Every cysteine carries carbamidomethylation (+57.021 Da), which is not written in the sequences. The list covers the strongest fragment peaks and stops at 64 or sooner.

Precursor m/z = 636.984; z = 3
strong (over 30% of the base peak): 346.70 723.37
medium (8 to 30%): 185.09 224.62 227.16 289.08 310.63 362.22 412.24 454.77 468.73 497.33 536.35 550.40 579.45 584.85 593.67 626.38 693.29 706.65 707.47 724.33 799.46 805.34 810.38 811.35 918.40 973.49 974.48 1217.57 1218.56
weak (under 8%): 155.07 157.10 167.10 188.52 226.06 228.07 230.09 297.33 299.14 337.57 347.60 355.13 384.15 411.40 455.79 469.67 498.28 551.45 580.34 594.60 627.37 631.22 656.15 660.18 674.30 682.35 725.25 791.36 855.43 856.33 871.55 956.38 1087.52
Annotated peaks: 185.09 y1+, 157.10 y2++, 384.15 y3+, 497.33 y4+, 626.38 y5+, 723.37 y6+, 362.22 y6++, 810.38 y7+, 973.49 y8+, 1217.57 y10+, 224.62 b3++, 289.08 b4++, 346.70 b5++, 412.24 b6++, 468.73 b7++, 550.40 b8++, 593.67 b9++, 706.65 b11++, 674.30 b5-H2O+, 805.34 b6-H2O+, 918.40 b7-H2O+, 584.85 b9-H2O++, 498.28 y4+ isotope, 627.37 y5+ isotope, 811.35 y7+ isotope, 974.48 y8+ isotope, 1218.56 y10+ isotope
Plausible peptides: {"R(+10.01)R(+10.01)DEDMLYSPELAQR(+10.01)": "near certain"}
PTMs: a heavy SILAC label on R1, a heavy SILAC label on R2 and a heavy SILAC label on R15 | Formula: C60[13C]18H127N13[15N]12O27S | Monoisotopic mass: 1907.9302 Da | Explained intensity: 63% | Protein's organism: Homo sapiens | Observed mass: 1907.930 Da

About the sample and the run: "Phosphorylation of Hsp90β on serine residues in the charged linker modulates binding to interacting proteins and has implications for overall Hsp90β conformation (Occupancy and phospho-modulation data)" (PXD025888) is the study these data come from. The sample is from Homo sapiens. The peptides were measured on Orbitrap Fusion. Fragments were measured at unit resolution, so match them within 0.5 m/z.